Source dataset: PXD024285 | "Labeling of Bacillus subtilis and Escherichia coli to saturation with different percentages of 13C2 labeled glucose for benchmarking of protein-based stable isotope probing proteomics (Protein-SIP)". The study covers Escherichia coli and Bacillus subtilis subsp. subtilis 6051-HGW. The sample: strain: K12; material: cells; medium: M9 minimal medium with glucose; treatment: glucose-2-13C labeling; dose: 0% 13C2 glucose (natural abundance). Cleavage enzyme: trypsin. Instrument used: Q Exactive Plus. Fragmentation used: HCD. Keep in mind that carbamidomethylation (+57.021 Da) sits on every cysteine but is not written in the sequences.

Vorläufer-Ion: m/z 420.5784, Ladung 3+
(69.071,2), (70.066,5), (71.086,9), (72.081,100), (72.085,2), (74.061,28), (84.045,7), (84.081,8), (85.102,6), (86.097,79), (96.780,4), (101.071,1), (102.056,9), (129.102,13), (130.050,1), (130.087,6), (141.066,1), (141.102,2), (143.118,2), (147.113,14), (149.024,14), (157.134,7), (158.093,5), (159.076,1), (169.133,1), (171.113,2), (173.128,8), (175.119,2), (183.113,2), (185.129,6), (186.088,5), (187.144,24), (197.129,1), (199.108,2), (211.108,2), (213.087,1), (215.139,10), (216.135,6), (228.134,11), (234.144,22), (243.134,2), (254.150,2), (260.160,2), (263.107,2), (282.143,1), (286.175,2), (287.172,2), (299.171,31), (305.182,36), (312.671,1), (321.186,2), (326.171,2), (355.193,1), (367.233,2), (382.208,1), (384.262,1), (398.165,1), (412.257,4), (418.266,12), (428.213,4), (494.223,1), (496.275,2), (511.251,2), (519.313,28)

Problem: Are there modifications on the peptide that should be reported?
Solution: The answer is no.

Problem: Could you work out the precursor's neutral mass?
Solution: In daltons, 1258.713, from (m/z − 1.00728) × 3.

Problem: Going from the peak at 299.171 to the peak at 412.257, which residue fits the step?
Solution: The gap amounts to 113.086; the matching residue is leucine or isoleucine (L/I) at residue mass 113.084.

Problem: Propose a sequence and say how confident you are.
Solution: INALETVTIASK (high)

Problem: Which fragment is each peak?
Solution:
147.113 y1
74.061 y1^2
234.144 y2
305.182 y3
418.266 y4
519.313 y5
260.160 y5^2
228.134 b2
299.171 b3
412.257 b4
129.102 y1-18
130.087 y1-17
216.135 y2-18
287.172 y3-18
211.108 b2-17
282.143 b3-17
384.262 a4
141.066 internal AS-18
157.134 internal AL-28
158.093 internal NA-28
159.076 internal AS
185.129 internal AL
186.088 internal NA
187.144 internal TI-28
197.129 internal TI-18
215.139 internal TI
243.134 internal LE
286.175 internal TIA
428.213 internal NALE
72.081 imm. V
84.045 imm. E-18
84.081 imm. K-17
86.097 imm. L/I
102.056 imm. E

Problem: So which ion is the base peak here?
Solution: m/z 72.081 is assigned as imm. V, that is, the immonium ion of valine.

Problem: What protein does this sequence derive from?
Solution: Large ribosomal subunit protein bL9 (rplI, P0A7R3, Escherichia coli), residues 72 to 83.